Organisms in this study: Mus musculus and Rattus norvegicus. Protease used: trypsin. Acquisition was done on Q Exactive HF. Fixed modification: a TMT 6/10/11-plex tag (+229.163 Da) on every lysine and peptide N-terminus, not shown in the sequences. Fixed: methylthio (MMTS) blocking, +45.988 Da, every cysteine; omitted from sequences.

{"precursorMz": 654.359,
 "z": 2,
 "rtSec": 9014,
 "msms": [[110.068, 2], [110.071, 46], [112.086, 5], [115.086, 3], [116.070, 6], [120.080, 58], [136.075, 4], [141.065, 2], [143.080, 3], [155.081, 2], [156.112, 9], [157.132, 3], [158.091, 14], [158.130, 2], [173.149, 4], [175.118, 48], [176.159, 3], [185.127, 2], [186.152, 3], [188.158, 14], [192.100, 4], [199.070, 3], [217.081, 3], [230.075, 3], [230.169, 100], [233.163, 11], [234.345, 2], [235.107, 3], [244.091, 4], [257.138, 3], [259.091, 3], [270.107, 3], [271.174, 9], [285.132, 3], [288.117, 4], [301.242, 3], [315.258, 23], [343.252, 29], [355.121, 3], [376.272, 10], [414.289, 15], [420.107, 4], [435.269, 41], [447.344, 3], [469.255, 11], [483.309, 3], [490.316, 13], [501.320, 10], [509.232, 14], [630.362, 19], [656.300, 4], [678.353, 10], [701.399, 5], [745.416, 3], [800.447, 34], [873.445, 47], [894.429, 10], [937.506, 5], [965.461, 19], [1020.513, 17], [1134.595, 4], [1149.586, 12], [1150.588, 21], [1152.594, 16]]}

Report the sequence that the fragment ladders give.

With a charge of 2+, the precursor at m/z 654.359 amounts to 1306.703 Da as a neutral molecule.

Take water plus a proton (19.018) as the start and read the y series from the C-terminus:
y1 175.118: +156.100 = R
y3 435.269: +260.151 = maybe F + L/I; order not shown
y(n) 678.353: +243.084 = maybe D + Q, or E + N, or G + W; order not shown
y(n) 894.429: +216.076 = maybe D + T, or E + S; order not shown
y(n) 965.461: +71.032 = A
Step from the final y ion to the whole peptide (MH+): 342.25 = L/I with the terminal +229.16

b ladder as read from the N-terminus, with a proton (1.007) as the base:
b1 343.252: +342.245 = L/I with the terminal +229.16
b2 414.289: +71.037 = A
b3 501.320: +87.031 = S
b4 630.362: +129.042 = E
b5 701.399: +71.037 = A
b7 873.445: +172.046 = maybe D + G; order not shown
b8 1020.513: +147.068 = F
Remainder from the last b ion to MH+ minus water: 269.19 = maybe L/I + R; order not shown

From b 1020.513, y 175.118 and the neutral mass: 113.09 = L/I

Result: LASEA[172.046]FLR, incomplete where a mass is shown. Any L could be I.

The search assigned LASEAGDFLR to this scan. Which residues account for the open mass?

GD weighs 172.048, for the gap of 172.046.
Its calculated mass is 1306.708 Da, and the precursor gives 1306.703.

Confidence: very high, 99%
Labelled peaks: 230.169 (whole tag); 120.080 (imm. F); 175.118 (y1); 873.445 (b7); 435.269 (y3); 343.252 (b1); 315.258 (a1); 630.362 (b4); 965.461 (y9); 1020.513 (b8); 414.289 (b2); 158.091 (y1-17); 678.353 (y6); 894.429 (y8); 501.320 (b3); 271.174 (y2-17); 701.399 (b5); 112.086 (imm. R-17); 244.091 (int AGD); 288.117 (int ASE); 217.081 (int SE); 483.309 (b3-18); 199.070 (int SE-18); 270.107 (int ASE-18)